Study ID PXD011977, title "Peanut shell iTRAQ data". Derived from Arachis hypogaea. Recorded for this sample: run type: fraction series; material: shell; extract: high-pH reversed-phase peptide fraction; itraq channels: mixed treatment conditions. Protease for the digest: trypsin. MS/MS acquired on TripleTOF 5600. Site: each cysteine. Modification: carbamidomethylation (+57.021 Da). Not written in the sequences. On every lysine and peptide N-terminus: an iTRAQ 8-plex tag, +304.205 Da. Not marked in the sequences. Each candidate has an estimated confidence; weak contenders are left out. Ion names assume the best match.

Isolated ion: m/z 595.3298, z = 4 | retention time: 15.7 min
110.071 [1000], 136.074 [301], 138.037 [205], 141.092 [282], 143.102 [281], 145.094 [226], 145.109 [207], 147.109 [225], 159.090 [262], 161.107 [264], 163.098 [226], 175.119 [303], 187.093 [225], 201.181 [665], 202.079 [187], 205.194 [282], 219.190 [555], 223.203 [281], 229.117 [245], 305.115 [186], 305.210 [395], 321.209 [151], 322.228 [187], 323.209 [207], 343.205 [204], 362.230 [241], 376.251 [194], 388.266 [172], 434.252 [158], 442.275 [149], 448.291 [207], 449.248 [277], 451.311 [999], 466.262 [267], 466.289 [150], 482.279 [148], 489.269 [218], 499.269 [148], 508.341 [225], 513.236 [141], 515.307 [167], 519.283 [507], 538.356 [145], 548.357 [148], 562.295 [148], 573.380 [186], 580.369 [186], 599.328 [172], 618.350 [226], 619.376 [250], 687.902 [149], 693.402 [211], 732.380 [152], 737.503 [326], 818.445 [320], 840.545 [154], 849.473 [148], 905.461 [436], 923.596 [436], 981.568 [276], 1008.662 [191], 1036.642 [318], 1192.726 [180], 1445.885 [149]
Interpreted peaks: 110.071 -> imm H, 159.090 -> imm W, 175.119 -> y(1), 305.210 -> whole tag, 343.205 -> y(3)-18, 519.283 -> y(5), 618.350 -> y(6), 687.902 -> b(6)^2, 737.503 -> b(1), 818.445 -> y(8), 905.461 -> y(9), 923.596 -> b(2), 1008.662 -> a(3), 1036.642 -> b(3)
Top hit: KWIHSNVSAEVASSVR (confidence 0.99)
Mods: only the fixed ones
Theoretical neutral mass: 2377.3328 Da
Cleavages seen: 9 of 15
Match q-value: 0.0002
Order not shown by the fragments: H4-N6, A9-E10, A12-V15